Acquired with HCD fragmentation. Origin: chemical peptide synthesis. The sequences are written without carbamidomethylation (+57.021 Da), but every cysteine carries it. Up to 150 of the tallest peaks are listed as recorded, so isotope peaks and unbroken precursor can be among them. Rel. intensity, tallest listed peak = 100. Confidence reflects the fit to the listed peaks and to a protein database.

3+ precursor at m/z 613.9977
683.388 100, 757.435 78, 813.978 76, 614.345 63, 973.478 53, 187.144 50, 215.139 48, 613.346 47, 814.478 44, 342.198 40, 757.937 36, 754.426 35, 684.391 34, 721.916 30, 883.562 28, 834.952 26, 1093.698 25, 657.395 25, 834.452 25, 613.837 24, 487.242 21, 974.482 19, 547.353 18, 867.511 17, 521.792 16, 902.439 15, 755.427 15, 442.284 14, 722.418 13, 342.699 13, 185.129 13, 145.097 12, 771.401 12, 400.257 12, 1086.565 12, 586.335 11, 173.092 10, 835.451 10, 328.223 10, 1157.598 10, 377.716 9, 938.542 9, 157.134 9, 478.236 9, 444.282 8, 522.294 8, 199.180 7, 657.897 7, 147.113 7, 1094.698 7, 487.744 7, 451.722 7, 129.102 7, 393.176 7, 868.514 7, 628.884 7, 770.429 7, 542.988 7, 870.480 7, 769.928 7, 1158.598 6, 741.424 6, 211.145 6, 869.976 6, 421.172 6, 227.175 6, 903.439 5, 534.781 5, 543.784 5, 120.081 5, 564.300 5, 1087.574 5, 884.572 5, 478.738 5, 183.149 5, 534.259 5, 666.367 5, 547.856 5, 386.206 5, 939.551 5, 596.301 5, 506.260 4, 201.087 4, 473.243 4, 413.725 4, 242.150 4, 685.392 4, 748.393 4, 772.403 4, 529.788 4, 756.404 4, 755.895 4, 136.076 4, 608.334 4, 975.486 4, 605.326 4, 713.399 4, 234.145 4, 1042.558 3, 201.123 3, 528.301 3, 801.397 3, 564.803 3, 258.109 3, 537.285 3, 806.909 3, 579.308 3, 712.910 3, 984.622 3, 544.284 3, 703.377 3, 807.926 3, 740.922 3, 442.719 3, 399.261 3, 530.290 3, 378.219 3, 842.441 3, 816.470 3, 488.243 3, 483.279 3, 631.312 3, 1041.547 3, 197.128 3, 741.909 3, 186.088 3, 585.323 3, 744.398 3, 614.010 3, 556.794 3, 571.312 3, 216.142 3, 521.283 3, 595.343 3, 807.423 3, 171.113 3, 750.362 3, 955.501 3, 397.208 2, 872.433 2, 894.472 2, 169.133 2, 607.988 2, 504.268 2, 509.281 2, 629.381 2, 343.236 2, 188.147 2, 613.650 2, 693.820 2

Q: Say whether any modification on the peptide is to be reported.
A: The answer is no.

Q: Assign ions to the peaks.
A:
147.113 → y1
343.236 → y3
400.257 → y4
586.335 → y5
683.388 → y6
342.198 → y6^2
754.426 → y7
377.716 → y7^2
867.511 → y8
938.542 → y9
769.928 → y14^2
834.452 → y15^2
869.976 → y16^2
173.092 → b2
771.401 → b7
386.206 → b7^2
902.439 → b8
451.722 → b8^2
973.478 → b9
487.242 → b9^2
1086.565 → b10
543.784 → b10^2
1157.598 → b11
579.308 → b11^2
129.102 → y1-H2O
666.367 → y6-NH3
397.208 → b4-H2O
442.719 → b8-H2O^2
478.236 → b9-H2O^2
534.781 → b10-H2O^2
145.097 → a2
607.988 → prec-H2O^3
157.134 → int. AL-CO
169.133 → int. PV-CO
185.129 → int. AL
197.128 → int. PV
201.087 → int. AE
537.285 → int. PWGPV
342.699 → y6^2 isotope
378.219 → y7^2 isotope
478.738 → b9-H2O^2 isotope
487.744 → b9^2 isotope
488.243 → b9^2 2nd isotope
544.284 → b10^2 isotope
684.391 → y6 isotope
685.392 → y6 2nd isotope
755.427 → y7 isotope
770.429 → y14^2 isotope
772.403 → b7 isotope
834.952 → y15^2 isotope
835.451 → y15^2 2nd isotope
868.514 → y8 isotope
870.480 → y16^2 isotope
903.439 → b8 isotope
939.551 → y9 isotope
974.482 → b9 isotope
975.486 → b9 2nd isotope
1087.574 → b10 isotope
1158.598 → b11 isotope

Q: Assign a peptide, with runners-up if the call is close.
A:
1. TAELREAMALAPWGPVK - secure, 99%

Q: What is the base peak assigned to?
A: m/z 683.388 is assigned as y6, that is, the last 6 residues (PWGPVK), charge 1+.

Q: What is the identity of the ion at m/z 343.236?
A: The peak at m/z 343.236 is y3: the last 3 residues (PVK), charge 1+.